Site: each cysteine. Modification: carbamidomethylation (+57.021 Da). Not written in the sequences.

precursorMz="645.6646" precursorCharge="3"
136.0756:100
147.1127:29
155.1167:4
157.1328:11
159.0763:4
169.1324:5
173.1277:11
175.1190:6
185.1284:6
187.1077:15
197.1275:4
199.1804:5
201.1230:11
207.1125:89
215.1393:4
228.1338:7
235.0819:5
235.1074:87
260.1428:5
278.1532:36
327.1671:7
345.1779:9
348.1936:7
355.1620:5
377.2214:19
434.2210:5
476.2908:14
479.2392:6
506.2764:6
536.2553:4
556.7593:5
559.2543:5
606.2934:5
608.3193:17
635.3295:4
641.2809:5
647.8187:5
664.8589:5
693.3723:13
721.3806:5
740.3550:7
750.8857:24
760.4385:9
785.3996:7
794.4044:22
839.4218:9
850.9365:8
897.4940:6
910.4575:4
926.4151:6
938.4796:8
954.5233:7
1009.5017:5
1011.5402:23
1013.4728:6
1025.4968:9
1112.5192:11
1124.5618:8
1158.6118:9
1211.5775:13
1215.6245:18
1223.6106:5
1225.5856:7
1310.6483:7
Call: YALSN[Deamidated]GLGFGGHNAVVVMK
Probability correct: 0.99
Modifications: deamidation on N5; Molecular formula: C87H135N23O25S; Theoretical neutral mass: 1933.9720 Da; Mass error: -0.0 ppm; Intensity explained: 73%; Bonds covered: 15 of 18; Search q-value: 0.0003; From protein: 3-oxoacyl-[acyl-carrier-protein] synthase 2 (fabF, E6MHX3); Taxon: Pseudoramibacter alactolyticus; Order not fixed by the main ion series: Y1-A2, N13-V15
What each peak is:
136.0756:100 (Y immonium)
147.1127:29 (y_1+)
155.1167:4 (none)
157.1328:11 (AL-CO internal)
159.0763:4 (none)
169.1324:5 (none)
173.1277:11 (LS-CO internal)
175.1190:6 (none)
185.1284:6 (AL internal)
187.1077:15 (none)
197.1275:4 (none)
199.1804:5 (none)
201.1230:11 (LS internal)
207.1125:89 (a_2+)
215.1393:4 (none)
228.1338:7 (GLG internal)
235.0819:5 (none)
235.1074:87 (b_2+)
260.1428:5 (y_2-H2O+)
278.1532:36 (y_2+)
327.1671:7 (none)
345.1779:9 (none)
348.1936:7 (b_3+)
355.1620:5 (none)
377.2214:19 (y_3+)
434.2210:5 (none)
476.2908:14 (y_4+)
479.2392:6 (none)
506.2764:6 (y_10++)
536.2553:4 (none)
556.7593:5 (none)
559.2543:5 (none)
606.2934:5 (none)
608.3193:17 (y_12++)
635.3295:4 (none)
641.2809:5 (none)
647.8187:5 (none)
664.8589:5 (y_13++)
693.3723:13 (y_14++)
721.3806:5 (none)
740.3550:7 (none)
750.8857:24 (y_15++)
760.4385:9 (y_7+)
785.3996:7 (y_16-H2O++)
794.4044:22 (y_16++)
839.4218:9 (none)
850.9365:8 (y_17++)
897.4940:6 (y_8+)
910.4575:4 (none)
926.4151:6 (none)
938.4796:8 (none)
954.5233:7 (y_9+)
1009.5017:5 (none)
1011.5402:23 (y_10+)
1013.4728:6 (none)
1025.4968:9 (none)
1112.5192:11 (none)
1124.5618:8 (none)
1158.6118:9 (y_11+)
1211.5775:13 (none)
1215.6245:18 (y_12+)
1223.6106:5 (none)
1225.5856:7 (none)
1310.6483:7 (none)

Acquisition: Organisms in this study: Anaerostipes caccae and Pseudoramibacter alactolyticus. The digestion used trypsin. For these measurements the instrument was Q Exactive and fragmentation was done by HCD.